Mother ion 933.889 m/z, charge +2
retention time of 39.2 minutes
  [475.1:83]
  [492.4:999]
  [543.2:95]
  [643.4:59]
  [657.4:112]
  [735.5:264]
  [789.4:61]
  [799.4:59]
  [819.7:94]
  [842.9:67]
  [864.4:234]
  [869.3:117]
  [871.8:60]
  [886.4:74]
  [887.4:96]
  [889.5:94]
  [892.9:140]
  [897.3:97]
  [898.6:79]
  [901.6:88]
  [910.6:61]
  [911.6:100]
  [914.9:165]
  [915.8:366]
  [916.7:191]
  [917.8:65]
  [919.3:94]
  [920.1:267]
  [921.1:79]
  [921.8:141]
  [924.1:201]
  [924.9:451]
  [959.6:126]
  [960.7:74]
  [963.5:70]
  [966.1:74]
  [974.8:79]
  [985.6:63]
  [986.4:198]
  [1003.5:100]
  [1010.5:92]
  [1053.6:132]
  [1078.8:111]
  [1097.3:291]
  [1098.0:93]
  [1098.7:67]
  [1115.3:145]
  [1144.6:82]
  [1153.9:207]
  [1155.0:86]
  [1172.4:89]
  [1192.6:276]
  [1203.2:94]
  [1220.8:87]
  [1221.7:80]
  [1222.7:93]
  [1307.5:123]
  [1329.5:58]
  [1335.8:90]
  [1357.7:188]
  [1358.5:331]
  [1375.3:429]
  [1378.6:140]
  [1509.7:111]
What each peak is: y4 = 492.4, b6-NH3 = 543.2, b7-H2O = 657.4, y6 = 735.5, b8 = 789.4, y7 = 864.4, b9-H2O = 886.4, b9-NH3 = 887.4, parent-H2O^2+ = 924.9, y8 = 963.5, b10-NH3 = 986.4, b10 = 1003.5, b12-NH3 = 1172.4, y10 = 1192.6, y11 = 1307.5, b13-NH3 = 1358.5, b13 = 1375.3, y12 = 1378.6, y13 = 1509.7
Peptide: QGGDMADNDVEGWPGYR
Probability correct: 0.99
Modified residues: none
Molecular formula: C78H111N23O29S
Calculated mass: 1865.7639 Da
Intensity explained: 45%
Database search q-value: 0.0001
Observed mass: 1865.763 Da
Residues the ladder does not order: Q1-D4, G12-W13, P14-R17

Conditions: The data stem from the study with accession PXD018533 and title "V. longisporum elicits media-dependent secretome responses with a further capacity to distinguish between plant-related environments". Organism: Verticillium longisporum. Sample conditions: strain: Vl43; material: culture supernatant (exoproteome); medium: simulated xylem medium; time: 4 days in test medium after 4 days pre-culture. The enzyme used for digestion was trypsin. For these measurements the instrument was LTQ Orbitrap Velos and fragmentation was done by CID. Fragment m/z values are accurate only to about 0.5.